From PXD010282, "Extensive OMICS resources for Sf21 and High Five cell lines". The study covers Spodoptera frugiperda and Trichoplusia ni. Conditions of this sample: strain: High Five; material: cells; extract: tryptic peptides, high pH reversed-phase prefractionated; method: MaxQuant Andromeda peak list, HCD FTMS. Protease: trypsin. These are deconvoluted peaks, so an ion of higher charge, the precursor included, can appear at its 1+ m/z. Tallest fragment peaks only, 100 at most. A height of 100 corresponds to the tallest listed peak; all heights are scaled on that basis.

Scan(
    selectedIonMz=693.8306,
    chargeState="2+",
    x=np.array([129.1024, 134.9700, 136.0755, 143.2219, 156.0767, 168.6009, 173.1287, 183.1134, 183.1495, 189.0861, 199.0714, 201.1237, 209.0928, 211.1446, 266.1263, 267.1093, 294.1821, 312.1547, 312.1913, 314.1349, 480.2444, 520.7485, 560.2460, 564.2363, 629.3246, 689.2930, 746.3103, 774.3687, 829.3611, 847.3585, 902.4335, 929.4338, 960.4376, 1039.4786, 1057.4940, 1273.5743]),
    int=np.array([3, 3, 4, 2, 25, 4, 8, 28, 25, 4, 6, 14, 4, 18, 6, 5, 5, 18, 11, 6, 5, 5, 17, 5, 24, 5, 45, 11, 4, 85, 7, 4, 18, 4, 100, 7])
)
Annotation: 156.0767 = y(1) +H | 560.2460 = y(4) +FEQ | 689.2930 = y(5) +E | 746.3103 = y(6) +G | 847.3585 = y(7) +T | 960.4376 = y(8) +L | 1057.4940 = y(9) +P | 1273.5743 = y(11) +SE | 201.1237 = b(2) +IS | 266.1263 = y(2)-H2O | 267.1093 = y(2)-NH3 | 1039.4786 = y(9)-H2O | 183.1134 = b(2)-H2O | 312.1547 = b(3)-H2O | 173.1287 = a(2) | 183.1495 = internal PL-CO | 211.1446 = internal PL | 294.1821 = internal PLT-H2O | 312.1913 = internal PLT | 314.1349 = internal SEP
Best candidate: ISEPLTGEFEQH
Est. probability: 0.99
Modified residues: none
Elemental formula: C61H91N15O22
Intensity explained: 82%
Backbone bonds with an ion: 9 of 11
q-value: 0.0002
Organism: Trichoplusia ni
Residues whose order the peaks leave open: F9-Q11